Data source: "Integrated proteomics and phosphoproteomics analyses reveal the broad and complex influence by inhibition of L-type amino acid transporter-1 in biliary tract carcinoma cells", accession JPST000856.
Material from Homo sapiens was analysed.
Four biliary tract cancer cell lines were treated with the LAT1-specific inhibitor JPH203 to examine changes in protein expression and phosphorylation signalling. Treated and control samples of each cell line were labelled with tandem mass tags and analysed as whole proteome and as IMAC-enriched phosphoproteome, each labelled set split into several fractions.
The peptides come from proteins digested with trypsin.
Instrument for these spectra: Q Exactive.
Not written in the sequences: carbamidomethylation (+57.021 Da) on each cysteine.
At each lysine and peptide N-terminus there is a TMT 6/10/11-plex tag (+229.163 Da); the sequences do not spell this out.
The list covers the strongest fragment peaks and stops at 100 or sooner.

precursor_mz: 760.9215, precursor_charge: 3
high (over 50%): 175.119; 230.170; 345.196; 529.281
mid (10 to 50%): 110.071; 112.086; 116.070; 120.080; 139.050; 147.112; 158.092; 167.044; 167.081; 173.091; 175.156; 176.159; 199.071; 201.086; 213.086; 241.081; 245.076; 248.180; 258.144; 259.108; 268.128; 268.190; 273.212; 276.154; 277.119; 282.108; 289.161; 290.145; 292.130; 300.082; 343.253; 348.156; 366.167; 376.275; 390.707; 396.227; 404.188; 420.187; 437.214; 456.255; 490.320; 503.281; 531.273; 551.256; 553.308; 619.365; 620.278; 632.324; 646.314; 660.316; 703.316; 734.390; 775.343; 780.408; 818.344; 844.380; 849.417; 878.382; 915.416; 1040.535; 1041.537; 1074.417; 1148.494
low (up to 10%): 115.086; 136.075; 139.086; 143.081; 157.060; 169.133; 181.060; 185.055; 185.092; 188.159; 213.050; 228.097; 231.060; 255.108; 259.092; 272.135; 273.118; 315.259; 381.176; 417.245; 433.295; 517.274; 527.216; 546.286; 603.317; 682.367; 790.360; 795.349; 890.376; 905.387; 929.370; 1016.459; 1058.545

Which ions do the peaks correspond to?
175.119: y1
290.145: y2
437.214: y3
551.256: y4
345.196: b1
531.273: b2
660.316: b3
775.343: b4
890.376: b5
158.092: y1-NH3
272.135: y2-H2O
273.118: y2-NH3
420.187: y3-NH3
620.278: y5-H3PO4
1074.417: b7-H3PO4
503.281: a2
632.324: a3
112.086: imm R-NH3
120.080: imm F
230.170: intact tag

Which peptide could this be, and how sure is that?
DWEDDS[Phospho]DEDM[Oxidation]S[Phospho]NFDR
Match confidence: very strong

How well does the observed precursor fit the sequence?
The m/z should be 760.9220 in theory, so the error is -0.7 ppm.